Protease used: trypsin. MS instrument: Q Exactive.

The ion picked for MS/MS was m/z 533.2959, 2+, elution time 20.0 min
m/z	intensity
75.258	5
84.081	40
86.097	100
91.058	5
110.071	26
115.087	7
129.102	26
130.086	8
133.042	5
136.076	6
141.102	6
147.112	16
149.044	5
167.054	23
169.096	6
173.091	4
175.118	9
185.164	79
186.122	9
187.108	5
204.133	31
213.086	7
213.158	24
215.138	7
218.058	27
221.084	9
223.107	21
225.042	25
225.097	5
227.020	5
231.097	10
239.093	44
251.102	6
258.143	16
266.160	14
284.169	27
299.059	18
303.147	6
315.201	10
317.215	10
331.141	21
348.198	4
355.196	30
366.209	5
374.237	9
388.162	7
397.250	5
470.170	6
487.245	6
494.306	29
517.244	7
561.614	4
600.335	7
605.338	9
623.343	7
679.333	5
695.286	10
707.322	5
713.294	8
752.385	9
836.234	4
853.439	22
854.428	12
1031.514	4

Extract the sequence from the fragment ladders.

A precursor at m/z 533.2959 with charge 2+ means a neutral mass of 1064.577 Da.

The y ions, taken from the C-terminus, build up from water plus a proton (19.018):
y1 147.112: +128.094 = K
y2 284.169: +137.057 = H
y3 397.250: +113.081 = L/I
y4 494.306: +97.056 = P
y5 623.343: +129.037 = E
y6 752.385: +129.042 = E
y7 853.439: +101.054 = T
Mass difference, last y ion to MH+: 212.15 = a mass that would fit L/I + V

That gives <212.15>TEEPLHK; these steps do not settle the rest. L stands for leucine or isoleucine, which have the same mass.

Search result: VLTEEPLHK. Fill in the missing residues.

212.15 Da is VL, whose residues add up to 212.152.
Total: 1064.587 Da calculated, 1064.577 Da from the precursor.

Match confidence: 99%
Explained peaks: [(84.081, "immonium K-17"), (86.097, "immonium L/I"), (110.071, "immonium H"), (129.102, "y1-18"), (130.086, "y1-17"), (147.112, "y1"), (185.164, "a2"), (213.158, "b2"), (266.160, "y2-18"), (284.169, "y2"), (348.198, "internal PLH"), (397.250, "y3"), (494.306, "y4"), (605.338, "y5-18"), (623.343, "y5"), (752.385, "y6"), (853.439, "y7")]